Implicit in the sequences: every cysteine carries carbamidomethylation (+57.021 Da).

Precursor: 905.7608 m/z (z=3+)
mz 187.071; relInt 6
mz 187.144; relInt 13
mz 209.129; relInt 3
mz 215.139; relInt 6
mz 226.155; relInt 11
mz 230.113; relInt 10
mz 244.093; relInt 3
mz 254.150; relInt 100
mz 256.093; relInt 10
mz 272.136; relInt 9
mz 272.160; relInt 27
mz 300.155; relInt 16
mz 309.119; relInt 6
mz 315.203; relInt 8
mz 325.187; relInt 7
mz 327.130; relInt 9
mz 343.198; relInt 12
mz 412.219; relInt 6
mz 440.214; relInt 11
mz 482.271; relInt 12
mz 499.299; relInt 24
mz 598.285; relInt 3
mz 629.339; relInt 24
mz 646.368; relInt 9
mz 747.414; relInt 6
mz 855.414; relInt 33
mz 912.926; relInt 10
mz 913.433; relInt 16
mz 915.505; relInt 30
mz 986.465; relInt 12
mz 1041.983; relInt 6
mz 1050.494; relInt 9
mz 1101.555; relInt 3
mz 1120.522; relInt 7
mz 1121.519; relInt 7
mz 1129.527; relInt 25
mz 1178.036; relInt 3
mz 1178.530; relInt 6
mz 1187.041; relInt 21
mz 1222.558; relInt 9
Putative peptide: GTLADGTQFDSSYDRGEPATFPLNR
Confidence: very high, 99%
Next best: none close
Formula: C117H175N33O42 | Error: +1.2 ppm | Bond coverage: 12 of 24 | Precursor neutral mass: 2714.261 Da | Order taken from the database: G1-L3, G6-T7, S11-D14, R15-E17, P18-A19, P22-R25
Peak assignments: internal-AD = 187.071, internal-TL-28 = 187.144, internal-TL = 215.139, internal-TQ = 230.113, internal-ADG = 244.093, b3-18 = 254.150, y2-17 = 272.136, b3 = 272.160, internal-LAD = 300.155, a4 = 315.203, b4-18 = 325.187, b4 = 343.198, b5-18 = 440.214, y4-17 = 482.271, y4 = 499.299, b7-18 = 598.285, y11^2 = 629.339, y5 = 646.368, y6 = 747.414, y15^2 = 855.414, y16^2 = 912.926, y16^2 iso1 = 913.433, y8 = 915.505, y17^2 = 986.465, y18-17^2 = 1041.983, y18^2 = 1050.494, y20-18^2 = 1120.522, y20^2 = 1129.527, y21-18^2 = 1178.036, y21-17^2 = 1178.530, y21^2 = 1187.041, y22^2 = 1222.558

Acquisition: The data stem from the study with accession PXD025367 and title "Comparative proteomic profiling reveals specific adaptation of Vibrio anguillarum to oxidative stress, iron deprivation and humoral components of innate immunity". Sample: Vibrio anguillarum. The study examines how the fish pathogen Vibrio anguillarum adapts its proteome to conditions mimicking vibriosis: growth phase, oxidative stress, iron limitation and exposure to salmon serum (complement). Cell pellets and secretomes were profiled by label-free proteomics. Digested with trypsin. Instrument and fragmentation method: Q Exactive, HCD.